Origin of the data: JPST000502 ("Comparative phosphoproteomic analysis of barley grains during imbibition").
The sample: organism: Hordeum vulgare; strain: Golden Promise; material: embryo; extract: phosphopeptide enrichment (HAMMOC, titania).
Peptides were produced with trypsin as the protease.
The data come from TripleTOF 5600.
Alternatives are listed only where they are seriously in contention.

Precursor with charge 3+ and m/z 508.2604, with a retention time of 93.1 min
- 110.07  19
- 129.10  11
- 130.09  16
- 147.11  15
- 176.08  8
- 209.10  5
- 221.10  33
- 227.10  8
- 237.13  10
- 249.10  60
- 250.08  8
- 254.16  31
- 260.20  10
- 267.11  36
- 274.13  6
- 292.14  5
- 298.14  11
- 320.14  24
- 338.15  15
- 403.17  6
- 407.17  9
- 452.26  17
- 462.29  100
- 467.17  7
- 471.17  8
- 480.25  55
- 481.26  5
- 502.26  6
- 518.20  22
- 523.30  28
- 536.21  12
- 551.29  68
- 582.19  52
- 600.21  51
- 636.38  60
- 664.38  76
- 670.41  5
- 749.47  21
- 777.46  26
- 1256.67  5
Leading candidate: EHAM(+15.99)DPRPEAIIK - almost certain, 99%
Mods: oxidation on M4
Elemental formula: C65H107N19O21S
Calculated monoisotopic mass: 1521.7610 Da
Matched intensity: 73%
Observed mass: 1521.759 Da
Residues the ladder does not order: E1-H2, M4-D5, P6-R7, P8-I11
Identified fragments:
462.29	y8^2+
664.38	PRPEAI internal
551.29	PRPEA internal
249.10	b2-18
480.25	PRPE internal
582.19	b5-18
600.21	b5
267.11	b2
254.16	PR internal
320.14	b3-18
110.07	Imm-H
130.09	y1-17
338.15	b3
147.11	y1
536.21	b5-64
129.10	y1-18
298.14	PEA internal
260.20	y2
227.10	PE internal
471.17	HAM(+15.99)D internal
467.17	b4-18
502.26	prec-18^3+
209.10	HA internal
670.41	y6
1256.67	y11
481.26	PRPE internal isotope